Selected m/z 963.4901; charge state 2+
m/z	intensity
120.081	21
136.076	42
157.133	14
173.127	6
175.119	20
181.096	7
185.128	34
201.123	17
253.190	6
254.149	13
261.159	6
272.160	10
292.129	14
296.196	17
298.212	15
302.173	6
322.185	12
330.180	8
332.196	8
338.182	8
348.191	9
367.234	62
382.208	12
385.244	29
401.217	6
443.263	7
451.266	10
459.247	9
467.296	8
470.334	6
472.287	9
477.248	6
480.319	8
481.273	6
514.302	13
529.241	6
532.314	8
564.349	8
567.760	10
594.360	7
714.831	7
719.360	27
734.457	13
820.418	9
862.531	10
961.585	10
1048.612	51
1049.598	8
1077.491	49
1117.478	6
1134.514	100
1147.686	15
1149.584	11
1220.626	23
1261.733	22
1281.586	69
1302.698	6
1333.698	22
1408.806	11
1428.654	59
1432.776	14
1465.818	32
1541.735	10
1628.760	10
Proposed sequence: LALSIFFGPC[Carbamidomethyl]TPYHFR [near certain]
Modifications: carbamidomethylation on C10; Formula: C93H132N22O21S; Calculated mass: 1924.9658 Da; Precursor error: -0.1 ppm; Bond coverage: 12 of 15; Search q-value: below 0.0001; Protein: Flavin-containing monooxygenase 1 (Fmo1, P50285); Residues: 459-474; Order not shown by the fragments: L1-A2, P9-C10, P12-Y13
What each peak is: 1134.51 = y9, 1281.59 = y10, 367.23 = b4-18, 1428.65 = y11, 1077.49 = y8, 136.08 = imm. Y, 185.13 = b2, 385.24 = b4, 719.36 = y5, 120.08 = imm. F, 175.12 = y1, 201.12 = int(LS), 298.21 = b3, 157.13 = a2, 254.15 = int(ALS-18), 322.19 = y2, 1628.76 = y13, 567.76 = y9^2, 1541.74 = y12, 272.16 = int(ALS), 820.42 = y6, 348.19 = int(SIF), 459.25 = y3, 480.32 = b5-18, 330.18 = int(SIF-18), 714.83 = y11^2, 261.16 = int(IF), 1117.48 = y9-17, 173.13 = int(LS-28)
Apparently also in the isolation window: GLYQGFNVSVQGIIIYR, charge 2, m/z 964.02; its peaks: 338.18 = y2, 451.27 = y3, 564.35 = y4, 734.46 = y6, 961.59 = y8, 1048.61 = y9, 1147.69 = y10, 1261.73 = y11, 1465.82 = y13

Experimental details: The sample is from Mus musculus. Recorded for this sample: genotype: wild type; material: kidney; extract: integral membrane fraction (carbonate-extracted); time: adult. enzyme=trypsin.